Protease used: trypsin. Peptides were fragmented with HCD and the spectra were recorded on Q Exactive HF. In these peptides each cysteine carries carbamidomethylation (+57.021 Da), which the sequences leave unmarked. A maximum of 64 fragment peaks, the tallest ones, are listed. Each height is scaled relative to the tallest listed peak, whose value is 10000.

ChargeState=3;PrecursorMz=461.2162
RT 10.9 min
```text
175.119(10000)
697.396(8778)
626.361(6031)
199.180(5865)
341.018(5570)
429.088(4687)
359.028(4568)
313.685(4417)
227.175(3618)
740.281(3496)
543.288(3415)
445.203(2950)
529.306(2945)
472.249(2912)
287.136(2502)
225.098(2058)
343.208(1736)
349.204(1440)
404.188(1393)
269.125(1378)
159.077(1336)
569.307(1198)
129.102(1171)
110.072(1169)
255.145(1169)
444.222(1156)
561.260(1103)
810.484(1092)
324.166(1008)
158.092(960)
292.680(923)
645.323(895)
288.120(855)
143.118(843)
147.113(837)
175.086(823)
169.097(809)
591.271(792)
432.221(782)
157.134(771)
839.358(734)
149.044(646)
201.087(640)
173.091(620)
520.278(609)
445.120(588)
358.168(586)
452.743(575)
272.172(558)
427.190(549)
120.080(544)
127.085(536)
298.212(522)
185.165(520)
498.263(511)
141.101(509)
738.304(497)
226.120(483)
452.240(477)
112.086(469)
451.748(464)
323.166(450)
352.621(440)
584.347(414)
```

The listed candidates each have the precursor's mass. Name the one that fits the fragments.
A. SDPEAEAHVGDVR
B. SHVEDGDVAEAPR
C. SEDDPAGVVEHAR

Final answer: B, SHVEDGDVAEAPR. How many b and y ions match? 1 for A, 9 for B and 1 for C.

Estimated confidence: almost certain, 99%
What each peak is:
m/z 175.119: y1
m/z 740.281: b7
m/z 543.288: y5
m/z 472.249: y4
m/z 225.098: b2
m/z 343.208: y3
m/z 110.072: Imm-H
m/z 255.145: y2-NH3
m/z 324.166: b3
m/z 158.092: y1-NH3
m/z 839.358: b8
m/z 272.172: y2
m/z 112.086: Imm-R-NH3